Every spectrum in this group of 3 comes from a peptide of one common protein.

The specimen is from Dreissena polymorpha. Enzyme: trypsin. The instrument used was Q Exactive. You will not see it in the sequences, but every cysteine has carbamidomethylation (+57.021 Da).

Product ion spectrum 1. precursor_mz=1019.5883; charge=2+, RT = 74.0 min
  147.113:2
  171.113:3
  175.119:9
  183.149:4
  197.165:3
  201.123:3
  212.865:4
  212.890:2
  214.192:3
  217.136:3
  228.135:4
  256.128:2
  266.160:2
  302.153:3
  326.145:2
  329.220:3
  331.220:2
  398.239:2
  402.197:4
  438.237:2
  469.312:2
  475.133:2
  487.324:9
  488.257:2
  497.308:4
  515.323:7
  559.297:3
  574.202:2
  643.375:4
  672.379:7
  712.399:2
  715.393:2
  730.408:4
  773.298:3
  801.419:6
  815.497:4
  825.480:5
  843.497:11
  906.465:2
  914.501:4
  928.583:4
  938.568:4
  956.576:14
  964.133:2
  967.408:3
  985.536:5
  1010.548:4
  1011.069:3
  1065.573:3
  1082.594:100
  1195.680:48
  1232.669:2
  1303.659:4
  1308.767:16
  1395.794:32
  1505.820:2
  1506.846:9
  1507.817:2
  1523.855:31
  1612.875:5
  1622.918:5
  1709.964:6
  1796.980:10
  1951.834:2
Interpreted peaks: 175.119 y1 +R, 488.257 y4 +NQA, 559.297 y5 +A, 672.379 y6 +L, 801.419 y7 +E, 914.501 y8 +L, 985.536 y9 +A, 1082.594 y10 +P, 1195.680 y11 +L, 1308.767 y12 +I, 1395.794 y13 +S, 1523.855 y14 +Q, 1622.918 y15 +V, 1709.964 y16 +S, 1796.980 y17 +S, 329.220 b3 +KIS, 515.323 b5 +SV, 643.375 b6 +Q, 730.408 b7 +S, 843.497 b8 +I, 956.576 b9 +L, 1065.573 y10-NH3, 398.239 b4-H2O, 497.308 b5-H2O, 712.399 b7-H2O, 825.480 b8-H2O, 938.568 b9-H2O, 214.192 a2, 487.324 a5, 815.497 a8, 928.583 a9, 1011.069 prec-NH3^2+, 201.123 internal IS, 228.135 internal VQ, 402.197 internal SSVQ
Best match: KISSVQSILPALELANQAR (near certain, 99%)

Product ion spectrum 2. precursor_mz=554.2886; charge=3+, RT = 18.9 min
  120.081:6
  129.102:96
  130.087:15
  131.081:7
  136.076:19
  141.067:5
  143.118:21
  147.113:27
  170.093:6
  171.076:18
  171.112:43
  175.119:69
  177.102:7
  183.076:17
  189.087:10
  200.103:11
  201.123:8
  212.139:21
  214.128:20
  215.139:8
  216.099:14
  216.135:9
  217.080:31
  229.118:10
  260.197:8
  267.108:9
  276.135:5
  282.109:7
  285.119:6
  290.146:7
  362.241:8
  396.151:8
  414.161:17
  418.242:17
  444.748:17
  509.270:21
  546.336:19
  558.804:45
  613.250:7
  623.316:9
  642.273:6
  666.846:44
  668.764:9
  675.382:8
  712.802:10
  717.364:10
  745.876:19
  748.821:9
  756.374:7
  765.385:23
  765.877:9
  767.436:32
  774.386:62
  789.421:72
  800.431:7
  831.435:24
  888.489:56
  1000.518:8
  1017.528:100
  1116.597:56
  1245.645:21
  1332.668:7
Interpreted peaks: 175.119 y1 +R, 290.146 y2 +D, 418.242 y3 +K, 546.336 y4 +K, 675.382 y5 +E, 789.421 y6 +N, 888.489 y7 +V, 444.748 y7^2+, 1017.528 y8 +E, 509.270 y8^2+, 1116.597 y9 +V, 558.804 y9^2+, 1245.645 y10 +E, 1332.668 y11 +S, 666.846 y11^2+, 717.364 y12^2+ +T, 745.876 y13^2+ +G, 774.386 y14^2+ +G, 171.112 b2 +IG, 765.385 y14-H2O^2+, 765.877 y14-NH3^2+, 143.118 a2, 171.076 internal TS-H2O, 189.087 internal TS, 201.123 internal EV-CO, 216.099 internal GGT, 217.080 internal SE, 229.118 internal EV
Best match: IGGTSEVEVNEKKDR (near certain, 99%)

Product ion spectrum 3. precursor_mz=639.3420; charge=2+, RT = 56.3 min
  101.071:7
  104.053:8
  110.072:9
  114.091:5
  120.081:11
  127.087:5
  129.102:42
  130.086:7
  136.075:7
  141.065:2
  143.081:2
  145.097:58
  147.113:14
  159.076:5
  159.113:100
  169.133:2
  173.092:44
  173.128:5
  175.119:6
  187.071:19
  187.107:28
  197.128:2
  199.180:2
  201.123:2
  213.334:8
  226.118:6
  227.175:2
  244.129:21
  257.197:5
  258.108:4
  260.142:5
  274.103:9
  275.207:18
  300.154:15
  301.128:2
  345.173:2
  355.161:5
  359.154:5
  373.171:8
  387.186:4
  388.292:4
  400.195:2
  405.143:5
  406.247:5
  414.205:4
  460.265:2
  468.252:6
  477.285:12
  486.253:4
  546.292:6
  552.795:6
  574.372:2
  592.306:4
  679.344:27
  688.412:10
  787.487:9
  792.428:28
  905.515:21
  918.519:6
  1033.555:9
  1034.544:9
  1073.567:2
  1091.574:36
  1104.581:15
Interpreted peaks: 147.113 y1 +K, 275.207 y2 +K, 406.247 y3 +M, 477.285 y4 +A, 592.306 y5 +D, 679.344 y6 +S, 792.428 y7 +I, 905.515 y8 +L, 1034.544 y9 +E, 1091.574 y10 +G, 546.292 y10^2+, 187.107 b2 +SV, 244.129 b3 +G, 373.171 b4 +E, 486.253 b5 +L, 129.102 y1-H2O, 130.086 y1-NH3, 257.197 y2-H2O, 1073.567 y10-H2O, 226.118 b3-H2O, 355.161 b4-H2O, 159.113 a2, 159.076 internal GE-CO, 173.128 internal IS-CO, 187.071 internal GE, 199.180 internal LI-CO, 201.123 internal IS, 227.175 internal LI, 260.142 internal MK, 274.103 internal SDA, 300.154 internal GEL, 387.186 internal ISDA, 405.143 internal SDAM, 104.053 M immonium
Best match: SVGELISDAMKK (near certain, 99%)
Likely also present: TAADMVNWLKK, charge 2, m/z 638.84; its peaks: 173.092 b2, 359.154 b4, 388.292 y3, 574.372 y4, 688.412 y5, 918.519 y7, 1033.555 y8, 1104.581 y9

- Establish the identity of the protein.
  Heat shock protein 60 (DPMN_062056, A0A9D4HIY9).

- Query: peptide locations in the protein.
  SVGELISDAMKK (186-197), KISSVQSILPALELANQAR (255-273), IGGTSEVEVNEKKDR (411-425).

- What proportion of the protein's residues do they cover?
  They cover 8% of the protein, 46 of its 580 residues.